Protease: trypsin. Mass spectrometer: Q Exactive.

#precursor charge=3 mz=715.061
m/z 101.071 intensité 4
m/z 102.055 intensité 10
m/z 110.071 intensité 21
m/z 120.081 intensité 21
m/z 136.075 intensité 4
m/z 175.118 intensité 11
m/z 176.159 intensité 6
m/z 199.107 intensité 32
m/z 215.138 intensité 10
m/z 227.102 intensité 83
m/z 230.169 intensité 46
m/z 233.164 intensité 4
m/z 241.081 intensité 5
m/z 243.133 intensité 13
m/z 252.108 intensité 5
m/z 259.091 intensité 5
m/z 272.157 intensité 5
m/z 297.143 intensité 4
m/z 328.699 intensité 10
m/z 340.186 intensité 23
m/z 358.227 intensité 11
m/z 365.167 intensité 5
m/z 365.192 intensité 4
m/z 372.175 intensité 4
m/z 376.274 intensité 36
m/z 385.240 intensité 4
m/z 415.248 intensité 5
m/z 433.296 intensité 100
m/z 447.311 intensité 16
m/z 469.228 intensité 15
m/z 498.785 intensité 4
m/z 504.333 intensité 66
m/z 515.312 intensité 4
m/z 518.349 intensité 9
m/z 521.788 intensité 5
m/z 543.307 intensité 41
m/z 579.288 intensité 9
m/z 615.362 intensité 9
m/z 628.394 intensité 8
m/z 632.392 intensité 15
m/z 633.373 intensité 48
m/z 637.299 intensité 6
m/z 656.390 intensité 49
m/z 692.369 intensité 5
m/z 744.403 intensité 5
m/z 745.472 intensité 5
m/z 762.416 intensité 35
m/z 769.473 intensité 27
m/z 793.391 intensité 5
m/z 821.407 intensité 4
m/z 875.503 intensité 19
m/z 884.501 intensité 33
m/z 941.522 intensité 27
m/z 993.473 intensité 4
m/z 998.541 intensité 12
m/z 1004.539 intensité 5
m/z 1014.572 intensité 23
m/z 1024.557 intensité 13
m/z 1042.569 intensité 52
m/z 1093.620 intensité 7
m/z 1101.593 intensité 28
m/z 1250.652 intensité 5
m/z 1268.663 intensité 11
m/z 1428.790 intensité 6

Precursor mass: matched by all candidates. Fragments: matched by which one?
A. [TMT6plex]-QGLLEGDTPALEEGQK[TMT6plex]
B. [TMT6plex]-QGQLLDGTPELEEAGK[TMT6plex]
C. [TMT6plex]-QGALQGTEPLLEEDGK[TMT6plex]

B: [TMT6plex]-QGQLLDGTPELEEAGK[TMT6plex].

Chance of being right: 99%
Identified fragments: 433.30 -> y2+, 227.10 -> internal-PE, 504.33 -> y3+, 1042.57 -> b8+, 656.39 -> b4+, 633.37 -> y4+, 230.17 -> cleaved tag, 543.31 -> b3+, 376.27 -> y1+, 762.42 -> y5+, 884.50 -> b6+, 199.11 -> internal-TP, 1101.59 -> y8+, 769.47 -> b5+, 941.52 -> b7+, 340.19 -> internal-PEL, 1014.57 -> a8+, 875.50 -> y6+, 469.23 -> internal-PELE, 243.13 -> internal-EL, 1024.56 -> b8-H2O+, 1268.66 -> b10+, 358.23 -> b1+, 215.14 -> internal-EL-CO, 102.06 -> imm E, 615.36 -> y4-H2O+, 628.39 -> a4+, 259.09 -> internal-EE, 241.08 -> internal-EE-H2O, 415.25 -> b2+, 1004.54 -> y7+, 1250.65 -> b10-H2O+, 515.31 -> a3+, 101.07 -> imm Q, 372.18 -> internal-ELE